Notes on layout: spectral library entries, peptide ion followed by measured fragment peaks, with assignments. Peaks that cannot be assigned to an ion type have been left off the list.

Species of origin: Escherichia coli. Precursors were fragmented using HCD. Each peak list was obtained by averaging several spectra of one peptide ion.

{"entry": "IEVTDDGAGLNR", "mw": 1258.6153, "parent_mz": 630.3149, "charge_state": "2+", "mass": [102.055, 158.092, 175.119, 215.139, 243.134, 272.137, 459.268, 587.329, 702.353, 817.381, 918.430, 1017.498, 1146.535], "I": [24, 12, 65, 80, 100, 11, 12, 64, 36, 25, 60, 36, 12], "annotation": ["imm. E", "y1-NH3", "y1", "a2", "b2", "y2-NH3", "y4", "y6", "y7", "y8", "y9", "y10", "y11"]}
Estimated probability: 99%

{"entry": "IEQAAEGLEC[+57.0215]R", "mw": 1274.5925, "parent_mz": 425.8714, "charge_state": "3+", "mass": [101.071, 102.055, 158.092, 175.119, 215.139, 243.134, 318.123, 335.149, 354.164, 371.192, 382.172, 442.229, 446.181, 464.192, 513.266, 577.276, 634.297, 745.329, 763.339], "I": [22, 68, 13, 43, 17, 20, 12, 63, 16, 36, 7, 28, 21, 100, 9, 14, 58, 15, 13], "annotation": ["imm. Q", "imm. E", "y1-NH3", "y1", "a2", "b2", "y2-NH3", "y2", "b3-NH3", "b3", "y6^2", "b4", "y3-H2O", "y3", "b5", "y4", "y5", "y6-H2O", "y6"]}
Estimated probability: 99%